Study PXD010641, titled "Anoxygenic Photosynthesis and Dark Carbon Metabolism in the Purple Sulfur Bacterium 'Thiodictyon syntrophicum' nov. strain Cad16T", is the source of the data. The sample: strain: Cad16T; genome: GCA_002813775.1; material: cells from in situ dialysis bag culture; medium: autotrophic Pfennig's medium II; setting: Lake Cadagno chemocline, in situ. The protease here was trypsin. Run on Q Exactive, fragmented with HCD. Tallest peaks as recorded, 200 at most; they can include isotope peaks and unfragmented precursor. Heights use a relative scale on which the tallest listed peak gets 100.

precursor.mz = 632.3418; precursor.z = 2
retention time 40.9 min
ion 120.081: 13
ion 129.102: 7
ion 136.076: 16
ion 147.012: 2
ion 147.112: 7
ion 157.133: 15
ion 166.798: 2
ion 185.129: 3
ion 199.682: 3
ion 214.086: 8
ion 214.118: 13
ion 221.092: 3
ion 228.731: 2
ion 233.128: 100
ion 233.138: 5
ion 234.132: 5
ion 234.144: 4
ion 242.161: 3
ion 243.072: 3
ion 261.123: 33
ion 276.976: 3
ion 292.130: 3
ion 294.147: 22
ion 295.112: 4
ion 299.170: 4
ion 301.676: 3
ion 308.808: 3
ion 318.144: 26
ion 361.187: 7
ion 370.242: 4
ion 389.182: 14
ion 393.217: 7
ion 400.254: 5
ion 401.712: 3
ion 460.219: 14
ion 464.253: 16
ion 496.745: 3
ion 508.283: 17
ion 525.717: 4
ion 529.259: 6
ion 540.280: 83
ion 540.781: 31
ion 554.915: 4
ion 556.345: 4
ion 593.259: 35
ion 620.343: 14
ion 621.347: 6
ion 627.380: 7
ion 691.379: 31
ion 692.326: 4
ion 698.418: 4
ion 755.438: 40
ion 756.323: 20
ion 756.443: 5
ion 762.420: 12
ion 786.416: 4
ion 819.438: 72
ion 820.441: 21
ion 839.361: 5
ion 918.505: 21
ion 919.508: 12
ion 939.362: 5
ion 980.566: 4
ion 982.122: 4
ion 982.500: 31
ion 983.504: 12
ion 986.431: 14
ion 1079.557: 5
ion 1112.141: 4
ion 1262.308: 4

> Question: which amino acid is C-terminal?
Lysine, i.e. K.

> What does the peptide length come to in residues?
Residue count: 13.

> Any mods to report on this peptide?
Yes, the following: oxidation on M12.

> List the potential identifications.
LAPYGAAGVAVM(+15.99)K
ID confidence: 99%

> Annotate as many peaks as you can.
147.11 -> y1; 294.15 -> y2; 393.22 -> y3; 464.25 -> y4; 620.34 -> y6; 691.38 -> y7; 762.42 -> y8; 819.44 -> y9; 982.50 -> y10; 1079.56 -> y11; 540.28 -> y11(2+); 185.13 -> b2; 129.10 -> y1-18; 400.25 -> y4-64; 556.35 -> y6-64; 627.38 -> y7-64; 698.42 -> y8-64; 755.44 -> y9-64; 401.71 -> y9-17(2+); 918.51 -> y10-64; 508.28 -> y11-64(2+); 157.13 -> a2; 221.09 -> int YG; 233.13 -> int PY-28; 261.12 -> int PY; 292.13 -> int YGA; 299.17 -> int AAGV; 318.14 -> int PYG; 389.18 -> int APYG; 460.22 -> int PYGAA; 136.08 -> imm(Y); 234.13 -> int PY-28 isotope; 540.78 -> y11(2+) isotope; 621.35 -> y6 isotope; 756.44 -> y9-64 isotope; 820.44 -> y9 isotope; 919.51 -> y10-64 isotope; 983.50 -> y10 isotope
Apparently also in the isolation window: GGVFM(+15.99)YPM(+15.99)DSK, charge 2, m/z 632.27; its peaks: 214.12 -> b3; 234.14 -> y2; 361.19 -> b4; 593.26 -> y5; 756.32 -> y6